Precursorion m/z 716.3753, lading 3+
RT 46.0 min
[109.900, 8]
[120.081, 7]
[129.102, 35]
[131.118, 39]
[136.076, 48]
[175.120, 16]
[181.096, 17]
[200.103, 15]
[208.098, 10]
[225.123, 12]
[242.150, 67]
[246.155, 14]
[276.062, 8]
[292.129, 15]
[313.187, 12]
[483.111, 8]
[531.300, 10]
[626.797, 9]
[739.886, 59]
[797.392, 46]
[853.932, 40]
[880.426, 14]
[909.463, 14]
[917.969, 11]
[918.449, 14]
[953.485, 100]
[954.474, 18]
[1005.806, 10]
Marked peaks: {"y1": 175.120, "y2": 246.155, "y4": 531.300, "y7": 880.426, "y10²⁺": 626.797, "y12²⁺": 739.886, "y13²⁺": 797.392, "y14²⁺": 853.932, "y15²⁺": 917.969, "y16²⁺": 953.485, "b2": 242.150, "b3": 313.187, "y15-NH3²⁺": 909.463, "b2-NH3": 225.123, "int(QA)": 200.103, "imm(Y)": 136.076}
Interpretation: LQAQLDLIEKDYADREAR 99%
Molecular formula: C92H151N27O32; Calculated mass: 2146.1018 Da; Share of listed intensity explained: 72%; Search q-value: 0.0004; Protein match: Fructosamine-3-kinase (FN3K, Q9H479); Location: 173-190; Measured neutral mass: 2146.104 Da; Order taken from the database: L1-Q2, E9-D11, Y12-D14, R15-E16

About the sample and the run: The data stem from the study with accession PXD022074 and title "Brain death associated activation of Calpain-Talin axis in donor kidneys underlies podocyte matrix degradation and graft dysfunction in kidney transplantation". Species sampled: Homo sapiens. Sample conditions: run type: fraction series; material: kidney cortex biopsy, pooled; fraction: gel slice 16. Digestion enzyme: trypsin. Mass spectrometer used: Q Exactive HF.